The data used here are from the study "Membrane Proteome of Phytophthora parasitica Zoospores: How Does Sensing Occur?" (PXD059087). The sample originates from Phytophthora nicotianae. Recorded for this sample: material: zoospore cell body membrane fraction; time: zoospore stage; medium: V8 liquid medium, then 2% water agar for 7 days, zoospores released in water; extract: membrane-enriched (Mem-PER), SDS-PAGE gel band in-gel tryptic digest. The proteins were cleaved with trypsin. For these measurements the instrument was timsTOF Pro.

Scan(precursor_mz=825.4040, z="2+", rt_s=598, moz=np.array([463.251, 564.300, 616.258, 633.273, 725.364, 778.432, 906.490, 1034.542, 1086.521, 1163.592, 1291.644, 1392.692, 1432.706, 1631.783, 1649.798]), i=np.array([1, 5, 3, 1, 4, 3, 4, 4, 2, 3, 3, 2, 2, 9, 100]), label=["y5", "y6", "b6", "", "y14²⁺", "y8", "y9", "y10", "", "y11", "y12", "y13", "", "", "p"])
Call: AEGTQEQQTITTSAGK
Posterior probability: 99%
Not ruled out: -
Elemental formula: C66H112N20O29 | Share of listed intensity explained: 90% | Bonds covered: 9 of 15 | Observed mass: 1648.793 Da | Residues whose order the peaks leave open: A1-E2, T9-I10, T12-K16